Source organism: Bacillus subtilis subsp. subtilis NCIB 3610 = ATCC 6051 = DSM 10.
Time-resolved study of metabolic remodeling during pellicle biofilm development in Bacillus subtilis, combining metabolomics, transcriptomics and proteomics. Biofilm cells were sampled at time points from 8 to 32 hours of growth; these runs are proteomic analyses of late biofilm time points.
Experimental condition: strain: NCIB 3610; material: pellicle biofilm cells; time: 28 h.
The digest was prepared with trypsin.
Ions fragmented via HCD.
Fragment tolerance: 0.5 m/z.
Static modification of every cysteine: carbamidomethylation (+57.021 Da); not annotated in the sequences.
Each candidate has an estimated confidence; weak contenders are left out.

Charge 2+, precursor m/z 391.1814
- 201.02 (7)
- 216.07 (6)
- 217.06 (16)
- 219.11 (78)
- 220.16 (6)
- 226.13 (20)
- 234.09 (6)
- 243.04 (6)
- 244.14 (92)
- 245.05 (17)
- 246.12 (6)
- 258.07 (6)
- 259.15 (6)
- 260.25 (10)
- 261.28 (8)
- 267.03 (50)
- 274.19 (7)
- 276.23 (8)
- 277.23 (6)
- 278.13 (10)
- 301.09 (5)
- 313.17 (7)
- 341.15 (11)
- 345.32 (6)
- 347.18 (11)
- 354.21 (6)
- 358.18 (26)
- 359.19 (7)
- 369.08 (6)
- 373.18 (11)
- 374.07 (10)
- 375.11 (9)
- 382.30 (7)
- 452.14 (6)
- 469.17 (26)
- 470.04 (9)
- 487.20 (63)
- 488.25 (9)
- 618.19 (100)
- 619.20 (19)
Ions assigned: 244.14 = y2 +PK, 219.11 = b2 +M[Oxidation]A, 276.23 = b3 +G, 226.13 = y2-H2O, 341.15 = y3-H2O, 201.02 = b2-H2O, 258.07 = b3-H2O, 382.30 = precursor-H2O++
Proposed peptide: M[Oxidation]AGFDPK
Certainty: 95%
Cleavages seen: 3 of 6 | From protein: Phenylalanine--tRNA ligase alpha subunit (pheS, P17921) | Position in protein: 297-303 | Organism: Bacillus subtilis